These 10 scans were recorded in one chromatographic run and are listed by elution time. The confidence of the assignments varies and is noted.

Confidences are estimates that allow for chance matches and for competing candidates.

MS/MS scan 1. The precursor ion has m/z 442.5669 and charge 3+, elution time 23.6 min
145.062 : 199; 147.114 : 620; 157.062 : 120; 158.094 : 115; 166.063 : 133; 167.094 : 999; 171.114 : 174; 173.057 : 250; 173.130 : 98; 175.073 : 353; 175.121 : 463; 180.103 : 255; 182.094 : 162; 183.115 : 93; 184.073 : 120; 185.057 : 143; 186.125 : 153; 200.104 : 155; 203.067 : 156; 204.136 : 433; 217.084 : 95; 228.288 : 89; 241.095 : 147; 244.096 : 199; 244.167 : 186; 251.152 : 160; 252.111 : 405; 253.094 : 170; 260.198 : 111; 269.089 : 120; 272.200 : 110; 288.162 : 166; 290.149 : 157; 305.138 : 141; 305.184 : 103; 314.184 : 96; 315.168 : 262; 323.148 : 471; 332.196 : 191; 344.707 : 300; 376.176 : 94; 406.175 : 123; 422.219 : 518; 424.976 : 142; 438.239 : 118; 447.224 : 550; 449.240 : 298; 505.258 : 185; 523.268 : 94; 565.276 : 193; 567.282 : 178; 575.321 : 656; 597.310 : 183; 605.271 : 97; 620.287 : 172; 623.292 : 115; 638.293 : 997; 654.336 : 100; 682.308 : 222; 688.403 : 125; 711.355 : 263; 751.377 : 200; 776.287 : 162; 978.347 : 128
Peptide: H[Carbamidomethyl]GAVTDIKDQGK
How sure: 0.65
Alternatives: [Carbamidomethyl]-HGAVTDIKDQGK, probability 0.05
Peak annotations (best match): [(167.09, "a1"), (638.29, "b6"), (575.32, "y5"), (147.11, "y1"), (447.22, "y4"), (422.22, "b4"), (323.15, "b3"), (204.14, "y2"), (252.11, "b2"), (344.71, "y6 2+"), (315.17, "y3-NH3"), (751.38, "b7"), (244.10, "internal DQ"), (332.20, "y3"), (505.26, "b5-H2O"), (171.11, "internal AV"), (620.29, "b6-H2O"), (288.16, "y5 2+"), (186.13, "y2-H2O"), (305.14, "b3-H2O"), (688.40, "y6"), (314.18, "y3-H2O"), (217.08, "internal TD"), (523.27, "b5")]

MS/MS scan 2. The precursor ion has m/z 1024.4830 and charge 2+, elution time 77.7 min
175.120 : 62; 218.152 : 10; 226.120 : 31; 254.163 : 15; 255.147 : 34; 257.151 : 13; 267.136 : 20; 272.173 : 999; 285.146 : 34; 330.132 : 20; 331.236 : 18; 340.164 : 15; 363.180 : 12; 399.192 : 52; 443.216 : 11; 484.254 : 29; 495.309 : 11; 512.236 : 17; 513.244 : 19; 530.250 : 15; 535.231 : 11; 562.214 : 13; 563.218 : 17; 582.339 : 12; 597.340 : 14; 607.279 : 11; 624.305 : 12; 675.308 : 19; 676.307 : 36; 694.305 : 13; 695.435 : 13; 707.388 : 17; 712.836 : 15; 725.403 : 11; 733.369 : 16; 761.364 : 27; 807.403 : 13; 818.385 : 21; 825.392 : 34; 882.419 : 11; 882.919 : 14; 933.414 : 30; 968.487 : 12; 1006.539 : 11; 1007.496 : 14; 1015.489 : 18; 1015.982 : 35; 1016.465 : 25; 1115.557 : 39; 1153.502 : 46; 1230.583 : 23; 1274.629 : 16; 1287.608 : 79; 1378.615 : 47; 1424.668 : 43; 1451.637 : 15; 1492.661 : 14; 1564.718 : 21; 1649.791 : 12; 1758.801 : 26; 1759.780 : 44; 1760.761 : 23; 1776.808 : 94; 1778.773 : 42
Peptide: [Carbamyl]-LENPQHGNFNEQLPDPR
How sure: 0.40
Peak annotations: [(272.17, "y2"), (1776.81, "b15"), (175.12, "y1"), (1759.78, "b15-NH3"), (1115.56, "y9"), (1015.98, "parent-NH3 2+"), (255.15, "y2-NH3"), (226.12, "internal PQ"), (484.25, "y4"), (1758.80, "b15-H2O"), (1564.72, "b13"), (1015.49, "parent-H2O 2+"), (707.39, "y6-H2O"), (254.16, "y2-H2O"), (1451.64, "b12"), (340.16, "internal NPQ"), (597.34, "y5"), (363.18, "internal PQH"), (968.49, "y8"), (725.40, "y6")]

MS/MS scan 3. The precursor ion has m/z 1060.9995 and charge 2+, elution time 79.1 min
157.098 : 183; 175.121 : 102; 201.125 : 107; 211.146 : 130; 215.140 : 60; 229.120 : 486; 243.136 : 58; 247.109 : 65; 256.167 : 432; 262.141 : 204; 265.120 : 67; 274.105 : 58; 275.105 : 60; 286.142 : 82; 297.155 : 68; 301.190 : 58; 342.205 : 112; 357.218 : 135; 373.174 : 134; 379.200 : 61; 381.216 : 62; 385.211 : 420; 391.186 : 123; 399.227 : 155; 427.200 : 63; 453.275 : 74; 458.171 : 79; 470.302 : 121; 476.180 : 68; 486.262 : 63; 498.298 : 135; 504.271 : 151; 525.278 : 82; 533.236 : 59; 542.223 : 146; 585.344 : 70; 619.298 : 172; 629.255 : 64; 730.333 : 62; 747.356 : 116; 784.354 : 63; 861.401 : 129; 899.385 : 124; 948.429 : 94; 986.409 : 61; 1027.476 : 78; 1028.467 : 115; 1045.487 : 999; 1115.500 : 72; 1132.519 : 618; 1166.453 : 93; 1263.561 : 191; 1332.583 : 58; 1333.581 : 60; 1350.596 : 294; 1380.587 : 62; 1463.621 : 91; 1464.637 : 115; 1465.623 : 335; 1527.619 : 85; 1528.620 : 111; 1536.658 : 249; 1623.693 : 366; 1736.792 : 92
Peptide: GVVELSADSMSPSNQDLEDK
How sure: 0.90
Modified residues: none
Molecular formula: C86H141N23O37S
Cleavages seen: 17 of 19
Peptide ends: one end was not made by the enzyme
Peak annotations: [(1045.49, "y9"), (1132.52, "y10"), (229.12, "internal VE"), (256.17, "b3"), (385.21, "b4"), (1623.69, "y15"), (1465.62, "y13"), (1350.60, "y12"), (1536.66, "y14"), (262.14, "y2"), (1263.56, "y11"), (157.10, "b2"), (619.30, "y5"), (504.27, "y4"), (542.22, "internal PSNQD"), (357.22, "a4"), (498.30, "b5"), (373.17, "y3-H2O"), (861.40, "y7"), (391.19, "y3"), (470.30, "a5"), (747.36, "y6"), (1028.47, "y9-NH3"), (342.21, "internal VEL"), (201.13, "internal LS"), (948.43, "y8"), (1027.48, "y9-H2O"), (1115.50, "y10-NH3"), (486.26, "y4-H2O"), (427.20, "internal PSNQ"), (730.33, "y6-NH3"), (1333.58, "y12-H2O isotope"), (215.14, "internal EL-CO"), (274.11, "internal SAD"), (243.14, "internal EL"), (1332.58, "y12-H2O")]

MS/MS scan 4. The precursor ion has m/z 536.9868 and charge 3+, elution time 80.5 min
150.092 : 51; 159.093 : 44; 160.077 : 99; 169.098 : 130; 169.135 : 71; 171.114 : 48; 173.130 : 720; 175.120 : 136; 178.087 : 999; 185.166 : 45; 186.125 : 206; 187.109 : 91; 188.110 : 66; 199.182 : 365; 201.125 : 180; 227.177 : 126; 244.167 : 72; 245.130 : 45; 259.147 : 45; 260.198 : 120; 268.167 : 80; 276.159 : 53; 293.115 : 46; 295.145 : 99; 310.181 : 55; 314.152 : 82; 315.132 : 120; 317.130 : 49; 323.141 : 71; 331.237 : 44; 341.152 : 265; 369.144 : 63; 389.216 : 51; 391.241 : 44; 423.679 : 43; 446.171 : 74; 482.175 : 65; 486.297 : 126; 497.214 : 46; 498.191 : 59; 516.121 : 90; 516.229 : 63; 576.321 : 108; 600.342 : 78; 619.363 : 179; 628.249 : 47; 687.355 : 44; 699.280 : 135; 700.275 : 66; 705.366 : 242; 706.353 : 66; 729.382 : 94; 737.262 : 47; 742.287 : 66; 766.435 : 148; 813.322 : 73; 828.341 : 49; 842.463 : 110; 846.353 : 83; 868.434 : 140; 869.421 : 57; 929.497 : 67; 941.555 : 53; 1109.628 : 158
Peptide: SLLGKPAVIENPIEK as its M+1 isotope
How sure: 0.99
Modified residues: none
Molecular formula: C73H126N18O22
Cleavages seen: 9 of 14
Peak annotations: [(173.13, "a2"), (201.13, "b2"), (619.36, "y11 2+"), (1109.63, "y10"), (486.30, "y4"), (842.46, "y7"), (729.38, "y6"), (268.17, "internal PAV"), (600.34, "y5"), (941.56, "y8"), (276.16, "y2")]

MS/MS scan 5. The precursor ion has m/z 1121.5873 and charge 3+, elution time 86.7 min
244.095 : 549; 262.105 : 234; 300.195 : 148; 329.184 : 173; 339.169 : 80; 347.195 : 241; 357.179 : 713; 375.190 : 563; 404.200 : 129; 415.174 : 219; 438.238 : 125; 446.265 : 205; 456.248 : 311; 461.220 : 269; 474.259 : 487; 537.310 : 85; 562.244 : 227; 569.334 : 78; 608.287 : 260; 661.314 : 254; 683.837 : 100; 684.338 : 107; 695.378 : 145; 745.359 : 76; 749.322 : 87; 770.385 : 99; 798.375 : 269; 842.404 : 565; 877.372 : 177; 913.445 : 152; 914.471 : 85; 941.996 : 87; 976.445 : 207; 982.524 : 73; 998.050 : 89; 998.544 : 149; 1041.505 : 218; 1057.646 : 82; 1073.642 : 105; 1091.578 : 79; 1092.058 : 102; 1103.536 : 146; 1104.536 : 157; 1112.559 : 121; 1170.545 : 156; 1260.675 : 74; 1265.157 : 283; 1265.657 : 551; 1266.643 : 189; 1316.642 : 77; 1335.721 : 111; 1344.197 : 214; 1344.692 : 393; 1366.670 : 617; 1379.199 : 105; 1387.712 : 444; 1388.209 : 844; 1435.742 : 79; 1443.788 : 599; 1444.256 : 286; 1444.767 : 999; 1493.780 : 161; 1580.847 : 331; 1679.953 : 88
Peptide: SSSIVISGTPIHRPYGQTLPVEGAAPHFGPC[Carbamidomethyl]K as its M+2 isotope
How sure: 0.99
Modified residues: carbamidomethylation on C31
Molecular formula: C150H234N42O44S
Cleavages seen: 15 of 31
Peak annotations: [(1444.77, "y27 2+ isotope"), (1388.21, "y26 2+ isotope"), (357.18, "b4-H2O"), (1366.67, "y13"), (842.40, "y7"), (375.19, "b4"), (1265.66, "y23 2+ isotope"), (244.10, "b3-H2O"), (474.26, "b5"), (1387.71, "y26 2+"), (1344.69, "y25 2+ isotope"), (456.25, "b5-H2O"), (1444.26, "y27 2+"), (1265.16, "y23 2+"), (461.22, "y4"), (608.29, "y5"), (347.20, "a4"), (262.11, "b3"), (1041.51, "y10"), (1344.20, "y25 2+"), (446.27, "a5"), (1493.78, "y28 2+"), (1170.55, "y11"), (913.45, "y8"), (998.54, "b19 2+ isotope"), (300.20, "internal SIV"), (404.20, "y3"), (684.34, "y13 2+ isotope"), (1379.20, "y26-NH3 2+"), (683.84, "y13 2+"), (998.05, "b19 2+"), (1435.74, "y27-NH3 2+"), (569.33, "b6-H2O"), (745.36, "y6")]

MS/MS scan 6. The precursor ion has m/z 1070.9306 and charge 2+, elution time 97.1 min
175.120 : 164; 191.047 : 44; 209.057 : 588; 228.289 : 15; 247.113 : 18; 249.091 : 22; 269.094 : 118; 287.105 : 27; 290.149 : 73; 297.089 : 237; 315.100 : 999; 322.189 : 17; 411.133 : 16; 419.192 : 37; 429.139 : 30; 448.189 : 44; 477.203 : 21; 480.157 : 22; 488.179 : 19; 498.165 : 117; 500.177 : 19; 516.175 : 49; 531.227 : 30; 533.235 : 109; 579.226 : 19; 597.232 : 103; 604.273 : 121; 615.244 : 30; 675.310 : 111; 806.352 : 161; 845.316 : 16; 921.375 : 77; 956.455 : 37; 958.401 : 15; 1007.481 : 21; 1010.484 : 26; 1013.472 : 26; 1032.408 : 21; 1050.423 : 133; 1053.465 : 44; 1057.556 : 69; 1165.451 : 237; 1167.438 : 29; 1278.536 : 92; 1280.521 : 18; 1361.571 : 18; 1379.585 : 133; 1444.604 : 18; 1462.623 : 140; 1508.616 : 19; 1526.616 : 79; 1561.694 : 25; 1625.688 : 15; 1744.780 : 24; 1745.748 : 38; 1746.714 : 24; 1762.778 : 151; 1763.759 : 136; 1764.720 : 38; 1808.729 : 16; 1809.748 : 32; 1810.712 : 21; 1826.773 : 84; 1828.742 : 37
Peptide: EYNSVM[Oxidation]TLDEDMAANEDR, carrying a sodium ion in place of a proton (+21.982 Da) at an undetermined site
How sure: 0.90
Peak annotations: [(315.10, "b2"), (297.09, "b2-H2O"), (1165.45, "y10"), (175.12, "y1"), (806.35, "y7"), (1762.78, "y16-CH4SO"), (1462.62, "y13-CH4SO"), (1379.59, "y12"), (1050.42, "y9"), (604.27, "y5"), (498.17, "b4-H2O"), (675.31, "y6"), (533.24, "y4"), (597.23, "b5-H2O"), (1278.54, "y11"), (1826.77, "y16"), (1526.62, "y13"), (921.38, "y8"), (290.15, "y2"), (516.18, "b4"), (448.19, "internal NSVM[Oxidation]"), (419.19, "y3"), (1809.75, "y16-NH3"), (615.24, "b5"), (429.14, "b3"), (287.11, "a2"), (1561.69, "y14-CH4SO"), (249.09, "internal M[Oxidation]T"), (1032.41, "y9-H2O"), (477.20, "internal M[Oxidation]TLD"), (1508.62, "y13-H2O"), (488.18, "a4"), (247.11, "internal VM[Oxidation]"), (1361.57, "y12-H2O"), (411.13, "b3-H2O"), (845.32, "b7-H2O"), (1625.69, "y14"), (958.40, "b8-H2O")]

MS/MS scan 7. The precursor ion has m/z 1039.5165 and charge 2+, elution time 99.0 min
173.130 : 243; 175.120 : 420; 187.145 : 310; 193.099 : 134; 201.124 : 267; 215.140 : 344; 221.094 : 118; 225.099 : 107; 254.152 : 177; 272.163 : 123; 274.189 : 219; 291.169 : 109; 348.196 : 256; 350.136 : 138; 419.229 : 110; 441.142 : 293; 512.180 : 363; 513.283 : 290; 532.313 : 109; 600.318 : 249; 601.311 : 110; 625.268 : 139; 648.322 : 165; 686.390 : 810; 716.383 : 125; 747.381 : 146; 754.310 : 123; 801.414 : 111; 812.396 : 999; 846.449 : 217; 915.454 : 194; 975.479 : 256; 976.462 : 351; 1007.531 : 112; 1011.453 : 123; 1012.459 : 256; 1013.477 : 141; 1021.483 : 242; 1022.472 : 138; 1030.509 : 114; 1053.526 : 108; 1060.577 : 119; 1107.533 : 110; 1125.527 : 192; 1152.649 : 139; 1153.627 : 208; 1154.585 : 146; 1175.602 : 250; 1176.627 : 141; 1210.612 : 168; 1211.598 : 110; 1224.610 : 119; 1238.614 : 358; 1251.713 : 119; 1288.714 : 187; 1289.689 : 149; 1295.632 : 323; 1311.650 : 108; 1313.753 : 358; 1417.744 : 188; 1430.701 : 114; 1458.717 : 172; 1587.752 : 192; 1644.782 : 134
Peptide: NRIESPDPESLGYEGLTLS as its M+1 isotope
How sure: 0.90
Modified residues: none
Molecular formula: C89H141N23O34
Cleavages seen: 9 of 18
Peak annotations: [(812.40, "b7"), (1238.61, "b11"), (1295.63, "b12"), (513.28, "b4"), (201.12, "y2-H2O"), (600.32, "b5"), (1021.48, "b9-NH3"), (1125.53, "b10"), (1587.75, "b14"), (254.15, "internal GLT-H2O"), (1458.72, "b13"), (1210.61, "a11"), (648.32, "b12 2+"), (350.14, "internal GYE"), (1644.78, "b15"), (272.16, "internal GLT"), (1030.51, "parent-NH3 2+"), (1430.70, "a13"), (1107.53, "b10-H2O")]

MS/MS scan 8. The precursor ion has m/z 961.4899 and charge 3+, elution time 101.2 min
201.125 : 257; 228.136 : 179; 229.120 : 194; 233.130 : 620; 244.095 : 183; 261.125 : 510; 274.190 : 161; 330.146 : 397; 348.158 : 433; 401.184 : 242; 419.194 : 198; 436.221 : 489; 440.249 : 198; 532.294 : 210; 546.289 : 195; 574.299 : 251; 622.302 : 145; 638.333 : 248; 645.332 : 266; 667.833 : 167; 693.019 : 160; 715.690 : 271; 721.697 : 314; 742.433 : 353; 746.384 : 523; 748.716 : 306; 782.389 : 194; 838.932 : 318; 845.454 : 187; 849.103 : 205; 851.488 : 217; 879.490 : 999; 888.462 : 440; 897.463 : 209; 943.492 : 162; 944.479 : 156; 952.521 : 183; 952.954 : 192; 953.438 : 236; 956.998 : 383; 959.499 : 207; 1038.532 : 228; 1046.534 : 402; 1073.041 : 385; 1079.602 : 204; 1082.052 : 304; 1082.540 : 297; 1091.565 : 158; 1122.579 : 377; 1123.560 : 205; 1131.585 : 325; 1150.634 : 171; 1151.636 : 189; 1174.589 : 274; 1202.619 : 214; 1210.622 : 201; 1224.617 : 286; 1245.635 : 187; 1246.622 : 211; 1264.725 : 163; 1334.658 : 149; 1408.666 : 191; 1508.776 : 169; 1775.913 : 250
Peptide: VEPLRNELQALEDQAQSNVTAGNEVR as its M+2 isotope
How sure: 0.35
Alternatives: VEPLRN[Deamidated]ELQALEDQAQSNVTAGNEVR as its M+1 isotope, probability 0.35; VEPLRNELQALEDQ[Deamidated]AQSNVTAGNEVR as its M+1 isotope, probability 0.15
Peak annotations (best match): [(746.38, "y7"), (1046.53, "y10"), (1174.59, "y11"), (645.33, "y6"), (201.13, "a2"), (574.30, "y5"), (401.18, "internal AQSN"), (959.50, "y9"), (1079.60, "b9"), (229.12, "b2"), (1151.64, "b10 isotope"), (1245.64, "y12"), (845.45, "y8"), (1150.63, "b10"), (274.19, "y2")]

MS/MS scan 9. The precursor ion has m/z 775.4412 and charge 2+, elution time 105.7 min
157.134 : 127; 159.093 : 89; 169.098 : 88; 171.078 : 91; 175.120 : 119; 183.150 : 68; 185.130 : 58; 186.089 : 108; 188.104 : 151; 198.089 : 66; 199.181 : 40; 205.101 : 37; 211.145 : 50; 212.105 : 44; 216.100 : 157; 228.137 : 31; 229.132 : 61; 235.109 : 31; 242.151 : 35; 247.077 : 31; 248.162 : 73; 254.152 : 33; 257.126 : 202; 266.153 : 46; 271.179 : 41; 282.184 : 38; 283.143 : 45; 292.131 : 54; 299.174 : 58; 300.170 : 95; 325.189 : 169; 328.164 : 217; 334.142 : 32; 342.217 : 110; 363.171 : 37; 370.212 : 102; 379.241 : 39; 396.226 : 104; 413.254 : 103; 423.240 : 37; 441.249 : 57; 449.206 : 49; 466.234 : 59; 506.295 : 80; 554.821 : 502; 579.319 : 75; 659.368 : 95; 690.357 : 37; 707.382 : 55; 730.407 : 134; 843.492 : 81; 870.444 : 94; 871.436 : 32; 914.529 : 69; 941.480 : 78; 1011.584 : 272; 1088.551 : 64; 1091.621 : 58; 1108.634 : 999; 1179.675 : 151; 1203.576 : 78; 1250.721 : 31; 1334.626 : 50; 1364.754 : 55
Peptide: ALGGAAPPALAGAGWLR as its M+1 isotope
How sure: 0.99
Modified residues: none
Molecular formula: C71H113N21O18
Cleavages seen: 11 of 16
Peak annotations: [(1108.63, "y11"), (554.82, "y11 2+"), (1011.58, "y10"), (257.13, "internal GGAA"), (1179.68, "y12"), (730.41, "y7"), (157.13, "a2"), (175.12, "y1"), (342.22, "a5"), (186.09, "internal GGA"), (413.25, "a6"), (370.21, "b5"), (659.37, "y6"), (300.17, "internal WL"), (159.09, "imm W"), (169.10, "internal AP"), (843.49, "y8"), (506.30, "y10 2+"), (914.53, "y9"), (185.13, "b2"), (299.17, "b4"), (441.25, "b6"), (1364.75, "y15"), (266.15, "internal APP"), (271.18, "y2-NH3"), (282.18, "internal PAL"), (423.24, "b6-H2O"), (242.15, "b3"), (1250.72, "y13"), (228.14, "internal LGG")]

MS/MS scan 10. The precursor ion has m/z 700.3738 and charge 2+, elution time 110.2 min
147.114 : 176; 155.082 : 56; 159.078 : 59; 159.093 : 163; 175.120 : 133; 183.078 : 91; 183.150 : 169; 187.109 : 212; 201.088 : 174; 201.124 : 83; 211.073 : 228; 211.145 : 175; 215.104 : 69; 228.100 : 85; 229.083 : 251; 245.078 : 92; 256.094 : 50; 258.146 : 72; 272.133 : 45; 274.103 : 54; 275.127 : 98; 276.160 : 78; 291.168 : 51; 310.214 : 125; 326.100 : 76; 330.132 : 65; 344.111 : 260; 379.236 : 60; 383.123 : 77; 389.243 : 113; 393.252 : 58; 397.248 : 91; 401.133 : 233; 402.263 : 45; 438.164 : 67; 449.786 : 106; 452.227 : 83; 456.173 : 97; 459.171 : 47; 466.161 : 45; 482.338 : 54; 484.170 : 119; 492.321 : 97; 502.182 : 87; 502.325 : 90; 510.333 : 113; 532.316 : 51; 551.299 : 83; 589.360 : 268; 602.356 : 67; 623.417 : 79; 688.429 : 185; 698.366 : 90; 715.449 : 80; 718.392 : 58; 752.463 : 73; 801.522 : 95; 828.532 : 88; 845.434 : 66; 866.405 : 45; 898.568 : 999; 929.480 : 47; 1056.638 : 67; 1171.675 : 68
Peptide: [Acetyl]-ADDGTPLVSLLEK
How sure: 0.80
Peak annotations: [(898.57, "y8"), (589.36, "y5"), (344.11, "b3"), (229.08, "b2"), (401.13, "b4"), (211.07, "b2-H2O"), (187.11, "internal VS"), (688.43, "y6"), (147.11, "y1"), (211.15, "internal PL"), (201.09, "a2"), (183.15, "internal PL-CO"), (310.21, "internal PLV"), (484.17, "b5-H2O"), (389.24, "y3"), (510.33, "internal PLVSL"), (449.79, "y8 2+"), (397.25, "internal PLVS"), (502.33, "y4"), (502.18, "b5"), (201.12, "internal SL"), (623.42, "internal PLVSLL"), (276.16, "y2"), (383.12, "b4-H2O"), (326.10, "b3-H2O"), (258.15, "y2-H2O"), (1171.68, "y11"), (1056.64, "y10"), (159.08, "internal GT"), (274.10, "internal DGT"), (256.09, "internal DGT-H2O")]

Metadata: The sample originates from Bombyx mori. Proteins were cut into peptides with trypsin. Recorded with HCD fragmentation (instrument: Orbitrap Exploris 480).